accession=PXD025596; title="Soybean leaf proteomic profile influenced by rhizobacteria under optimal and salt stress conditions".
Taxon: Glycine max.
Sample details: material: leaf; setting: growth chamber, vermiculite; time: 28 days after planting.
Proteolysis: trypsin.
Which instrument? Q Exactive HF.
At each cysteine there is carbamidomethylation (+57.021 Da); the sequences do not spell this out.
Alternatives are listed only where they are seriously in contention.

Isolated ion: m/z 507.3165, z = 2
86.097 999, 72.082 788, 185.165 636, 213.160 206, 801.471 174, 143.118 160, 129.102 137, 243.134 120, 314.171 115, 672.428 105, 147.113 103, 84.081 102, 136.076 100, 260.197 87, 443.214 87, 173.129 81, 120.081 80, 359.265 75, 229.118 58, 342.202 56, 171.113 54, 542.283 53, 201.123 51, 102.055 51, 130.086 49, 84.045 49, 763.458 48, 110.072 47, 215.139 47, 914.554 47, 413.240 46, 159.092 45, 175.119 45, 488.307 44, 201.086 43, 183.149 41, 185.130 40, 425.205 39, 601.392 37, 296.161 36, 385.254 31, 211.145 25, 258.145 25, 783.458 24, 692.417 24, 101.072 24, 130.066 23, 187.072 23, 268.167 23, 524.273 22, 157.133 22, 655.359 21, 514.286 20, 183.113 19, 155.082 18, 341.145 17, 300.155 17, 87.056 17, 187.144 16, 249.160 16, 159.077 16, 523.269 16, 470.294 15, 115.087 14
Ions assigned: {"147.113": "y1 +K", "260.197": "y2 +L", "359.265": "y3 +V", "488.307": "y4 +E", "601.392": "y5 +L", "672.428": "y6 +A", "801.471": "y7 +E", "914.554": "y8 +L", "213.160": "b2 +VL", "342.202": "b3 +E", "413.240": "b4 +A", "129.102": "y1-H2O", "130.086": "y1-NH3", "470.294": "y4-H2O", "783.458": "y7-H2O", "185.165": "a2", "157.133": "internal AL-CO", "185.130": "internal AL", "201.086": "internal EA", "201.123": "internal EV-CO", "215.139": "internal LE-CO", "229.118": "internal EV", "243.134": "internal LE", "296.161": "internal LEA-H2O", "314.171": "internal LEA", "443.214": "internal EALE", "72.082": "Imm-V", "84.045": "Imm-E-H2O", "84.081": "Imm-K-NH3", "86.097": "Imm-L/I", "102.055": "Imm-E"}
Assignment: VLEALEVLK [0.99]
Mass error: +1.6 ppm; Matched intensity: 78%; Bonds covered: 8 of 8; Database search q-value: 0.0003; Neutral mass: 1012.618 Da; Order not fixed by the main ion series: none